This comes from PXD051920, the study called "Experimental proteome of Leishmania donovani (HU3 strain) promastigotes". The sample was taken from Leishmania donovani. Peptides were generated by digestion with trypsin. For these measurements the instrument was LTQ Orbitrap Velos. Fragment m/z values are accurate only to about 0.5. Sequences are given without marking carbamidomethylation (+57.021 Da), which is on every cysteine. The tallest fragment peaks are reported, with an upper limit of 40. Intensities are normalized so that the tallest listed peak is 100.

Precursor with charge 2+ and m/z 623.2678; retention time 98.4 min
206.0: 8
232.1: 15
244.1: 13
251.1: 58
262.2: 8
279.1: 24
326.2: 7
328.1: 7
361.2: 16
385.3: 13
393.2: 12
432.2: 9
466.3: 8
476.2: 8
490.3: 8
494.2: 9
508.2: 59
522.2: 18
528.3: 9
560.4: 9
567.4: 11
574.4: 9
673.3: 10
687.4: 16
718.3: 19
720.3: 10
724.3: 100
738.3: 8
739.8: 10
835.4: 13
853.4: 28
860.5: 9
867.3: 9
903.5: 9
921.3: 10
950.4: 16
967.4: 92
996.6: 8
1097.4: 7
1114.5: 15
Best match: MFNETDFEGR [very high]
Modifications: none | Monoisotopic mass: 1244.5132 Da | Precursor error: +6.3 ppm | Cleavages seen: 7 of 9 | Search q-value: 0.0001 | Source protein: RNA recognition motif family protein (CGC20_15575, A0A3Q8IF50) | Protein positions: 88-97 | Organism: Leishmania donovani | Neutral mass: 1244.521 Da
Annotation:
y6: 724.3
y8: 967.4
y4: 508.2
a2: 251.1
y7: 853.4
b2: 279.1
b4: 522.2
y8-NH3: 950.4
y3: 361.2
y9: 1114.5
y2: 232.1
y7-H2O: 835.4
b3: 393.2
b6-H2O: 720.3
b7-H2O: 867.3
a4: 494.2
b6: 738.3
y4-H2O: 490.3
y9-NH3: 1097.4